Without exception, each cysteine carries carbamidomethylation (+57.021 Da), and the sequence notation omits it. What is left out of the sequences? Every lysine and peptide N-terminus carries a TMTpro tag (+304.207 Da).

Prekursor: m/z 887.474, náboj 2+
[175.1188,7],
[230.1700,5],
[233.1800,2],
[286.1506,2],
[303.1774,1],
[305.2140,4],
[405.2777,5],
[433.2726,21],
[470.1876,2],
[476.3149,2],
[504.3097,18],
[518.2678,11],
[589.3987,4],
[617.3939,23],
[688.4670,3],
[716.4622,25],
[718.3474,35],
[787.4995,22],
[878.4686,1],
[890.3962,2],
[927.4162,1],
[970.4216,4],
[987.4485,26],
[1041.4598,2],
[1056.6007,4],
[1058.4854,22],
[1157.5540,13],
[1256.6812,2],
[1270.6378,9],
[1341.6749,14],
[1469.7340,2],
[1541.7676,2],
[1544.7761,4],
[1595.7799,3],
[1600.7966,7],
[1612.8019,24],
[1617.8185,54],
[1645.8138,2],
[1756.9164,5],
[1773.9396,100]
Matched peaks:
y1	175.1188
y2-NH3	286.1506
y2	303.1774
whole tag	305.2140
a1	405.2777
b1	433.2726
int PGDAE	470.1876
a2	476.3149
b2	504.3097
y4	518.2678
a3	589.3987
b3	617.3939
a4	688.4670
b4	716.4622
y6	718.3474
b5	787.4995
precursor-H2O^2+	878.4686
y8	890.3962
y9-NH3	970.4216
y9	987.4485
y10-NH3	1041.4598
b8	1056.6007
y10	1058.4854
y11	1157.5540
b10	1256.6812
y12	1270.6378
y13	1341.6749
precursor	1773.9396
ID: QALVAPGDAESQQR
Assignment confidence: 0.99
Other candidates: none close
Chemical formula: C68[13C]7H125N21[15N]2O26; Source protein: Talin-2 isoform X1 (TLN2, A0A9F2NHH7); Species: Python bivittatus; Order not fixed by the main ion series: G7-D8, A9-E10, S11-Q12

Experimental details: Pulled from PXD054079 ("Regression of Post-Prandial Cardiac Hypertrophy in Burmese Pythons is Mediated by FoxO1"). The sample under study is from Python bivittatus. Ventricle lysed in SDS buffer, reduced/alkylated, SP3 digestion with Lys-C/trypsin, TMTpro 16-plex labelling, high-pH reversed-phase fractionation into 12 fractions, nano C18 LC on Q Exactive HF-X, HCD MS2 data-dependent top-15. Sample details: material: heart ventricle tissue; mixed: pooled feeding timepoints (TMT multiplex). The peptides come from proteins digested with trypsin. The peptides were measured on Q Exactive HF-X. The peak lists were processed by MaxQuant, which moves fragments of known charge to their 1+ m/z.